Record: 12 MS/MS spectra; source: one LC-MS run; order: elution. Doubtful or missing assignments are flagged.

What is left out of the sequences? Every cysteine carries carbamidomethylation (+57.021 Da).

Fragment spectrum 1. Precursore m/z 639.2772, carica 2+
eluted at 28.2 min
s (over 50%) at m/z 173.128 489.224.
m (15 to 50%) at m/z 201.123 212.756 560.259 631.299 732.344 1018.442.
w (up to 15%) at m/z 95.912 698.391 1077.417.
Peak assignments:
173.128	a2
489.224	y4
732.344	y7
201.123	b2
560.259	y5
631.299	y6
1077.417	y10
Best hit: SLDDDTAAPCGR
Estimated confidence: high, 90%
Not ruled out: none close

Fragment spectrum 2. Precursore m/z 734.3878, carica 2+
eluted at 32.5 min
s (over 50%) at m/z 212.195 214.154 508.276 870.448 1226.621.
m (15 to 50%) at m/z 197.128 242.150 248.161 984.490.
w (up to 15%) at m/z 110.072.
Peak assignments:
214.154	a2
508.276	y4
1226.621	y10
870.448	y7
242.150	b2
248.161	y2
984.490	y8
110.072	imm H
Best hit: QILENPQHPYTK
Estimated confidence: high, 90%
Not ruled out: none close

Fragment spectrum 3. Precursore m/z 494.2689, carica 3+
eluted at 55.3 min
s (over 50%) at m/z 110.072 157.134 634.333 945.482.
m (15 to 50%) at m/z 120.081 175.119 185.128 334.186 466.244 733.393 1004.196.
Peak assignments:
110.072	imm H
945.482	y9
157.134	a2
634.333	y6
185.128	b2
175.119	y1
733.393	y7
466.244	y4
Best hit: LALTHPDVPAGYAR
Estimated confidence: high, 90%
Not ruled out: none close

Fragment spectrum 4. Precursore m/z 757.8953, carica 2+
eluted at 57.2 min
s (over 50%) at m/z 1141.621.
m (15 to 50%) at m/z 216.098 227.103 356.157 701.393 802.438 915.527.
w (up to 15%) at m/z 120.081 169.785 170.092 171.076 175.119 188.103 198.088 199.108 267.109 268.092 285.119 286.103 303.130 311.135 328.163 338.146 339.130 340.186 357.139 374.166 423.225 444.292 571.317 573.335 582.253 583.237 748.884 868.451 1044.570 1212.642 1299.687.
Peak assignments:
1141.621	y11
802.438	y8
227.103	internal-PE
915.527	y9
701.393	y7
356.157	b4-H2O
216.098	b2
285.119	b3-H2O
1299.687	y13
1044.570	y10
340.186	internal-PEI
198.088	b2-H2O
175.119	y1
303.130	b3
374.166	b4
444.292	y4
199.108	internal-PE-CO
748.884	precursor-H2O²⁺
286.103	b3-NH3
573.335	y5
188.103	a2
571.317	y11²⁺
583.237	b6-NH3
357.139	b4-NH3
582.253	b6-H2O
Best hit: QSSAPEITGAEAVVR
Estimated confidence: very high, 99%
Not ruled out: none close

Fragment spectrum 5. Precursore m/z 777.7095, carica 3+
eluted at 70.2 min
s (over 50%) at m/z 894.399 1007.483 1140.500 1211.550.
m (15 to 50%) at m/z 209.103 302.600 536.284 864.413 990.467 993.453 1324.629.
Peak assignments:
894.399	b8
1007.483	b9
1140.500	y9
1211.550	y10
993.453	y8
990.467	b9-NH3
536.284	b5
209.103	b2
1324.629	y11
864.413	y7
Best hit: HAEVVNDEIIAFESEDTERK
Estimated confidence: high, 90%
Not ruled out: none close

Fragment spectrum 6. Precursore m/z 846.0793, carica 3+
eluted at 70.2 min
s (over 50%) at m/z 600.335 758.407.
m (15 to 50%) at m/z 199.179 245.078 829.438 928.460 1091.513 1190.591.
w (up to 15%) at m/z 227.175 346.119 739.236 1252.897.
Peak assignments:
600.335	y6
758.407	y8
1091.513	b10
199.179	a2
829.438	y9
1190.591	b11
245.078	internal-DE
928.460	b9
227.175	b2
Best hit: LLGYDSHAAYVTADETAGTPGAVEK
Estimated confidence: high, 90%
Not ruled out: none close

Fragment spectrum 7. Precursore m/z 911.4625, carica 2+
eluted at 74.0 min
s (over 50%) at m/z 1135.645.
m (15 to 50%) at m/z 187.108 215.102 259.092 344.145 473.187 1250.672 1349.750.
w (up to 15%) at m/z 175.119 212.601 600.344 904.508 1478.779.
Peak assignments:
1135.645	y10
1250.672	y11
473.187	b4
215.102	b2
187.108	a2
259.092	internal-EE
344.145	b3
1349.750	y12
175.119	y1
1478.779	y13
Best hit: DVEEVDPSSTLALYKR
Estimated confidence: high, 90%
Not ruled out: none close

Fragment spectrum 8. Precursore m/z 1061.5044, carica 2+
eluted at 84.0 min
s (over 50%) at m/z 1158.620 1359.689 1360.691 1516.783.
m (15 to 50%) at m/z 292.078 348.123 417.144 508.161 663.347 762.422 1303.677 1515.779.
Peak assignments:
1360.691	y14 13C
1158.620	y11
1359.689	y14
1515.779	y16
762.422	y7
348.123	b3
663.347	y6
508.161	b4
292.078	internal-MC
Best hit: TDMCVGVGGSPEGIVTACAIK
Estimated confidence: high, 90%
Not ruled out: none close

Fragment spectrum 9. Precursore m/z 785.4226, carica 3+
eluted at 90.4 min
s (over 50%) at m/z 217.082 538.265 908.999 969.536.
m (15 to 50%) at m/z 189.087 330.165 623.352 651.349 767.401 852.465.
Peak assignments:
969.536	y9
908.999	y17²⁺
538.265	b5
217.082	b2
651.349	b6
852.465	y16²⁺
330.165	b3
189.087	a2
623.352	a6
Best hit: SELAHLLSSYAGRPSAITEVPR
Estimated confidence: low, 60%
Not ruled out: none close

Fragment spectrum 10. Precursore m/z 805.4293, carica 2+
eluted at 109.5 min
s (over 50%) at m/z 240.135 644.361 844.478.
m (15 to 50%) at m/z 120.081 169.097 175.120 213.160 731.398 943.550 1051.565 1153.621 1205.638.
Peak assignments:
644.361	y6
844.478	y8
240.135	b3-H2O
120.081	imm F
731.398	y7
943.550	y9
169.097	b2-H2O
213.160	internal-VL
1205.638	y11
Best hit: VSAFDFVLSPGITEK
Estimated confidence: high, 90%
Not ruled out: none close

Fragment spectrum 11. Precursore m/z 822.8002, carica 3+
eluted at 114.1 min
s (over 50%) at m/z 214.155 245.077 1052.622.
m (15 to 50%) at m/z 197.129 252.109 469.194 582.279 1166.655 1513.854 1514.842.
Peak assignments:
1052.622	y11
245.077	internal-DE
214.155	a2
469.194	b4-NH3
1166.655	y12
1513.854	y15
582.279	b5-NH3
252.109	internal-HN
Best hit: QIDELAVLAPLHNPANLAGIVAAR
Estimated confidence: low, 60%
Not ruled out: none close

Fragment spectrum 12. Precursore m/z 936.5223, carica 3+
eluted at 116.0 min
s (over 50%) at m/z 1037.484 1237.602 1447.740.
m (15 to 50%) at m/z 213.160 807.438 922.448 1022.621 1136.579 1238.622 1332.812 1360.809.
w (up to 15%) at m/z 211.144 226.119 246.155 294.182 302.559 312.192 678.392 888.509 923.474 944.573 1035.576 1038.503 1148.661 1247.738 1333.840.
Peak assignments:
1447.740	y13
1237.602	y11
1037.484	y9
1360.809	b13
213.160	b2
1332.812	a13
1136.579	y10
1022.621	b10
922.448	y8
807.438	y7
678.392	y6
226.119	internal-PQ
1247.738	b12
211.144	internal-PL
294.182	internal-PIT-H2O
312.192	internal-PIT
246.155	y2
Best hit: VIFGPAARPLPQLPITVDDEGYLVAR
Estimated confidence: high, 90%
Not ruled out: none close

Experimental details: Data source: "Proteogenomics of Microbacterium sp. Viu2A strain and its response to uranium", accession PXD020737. Organism of origin: Microbacterium sp. Shotgun proteomics of the bacterium Microbacterium sp. Viu2A exposed to 10 µM uranyl nitrate versus an unexposed control. Cells were sampled 30 min, 4 h and 24 h after exposure, and proteins were identified against a database derived from the strain's complete genome. Recorded for this sample: strain: Viu2A. Protease: trypsin. Which instrument? Q Exactive HF.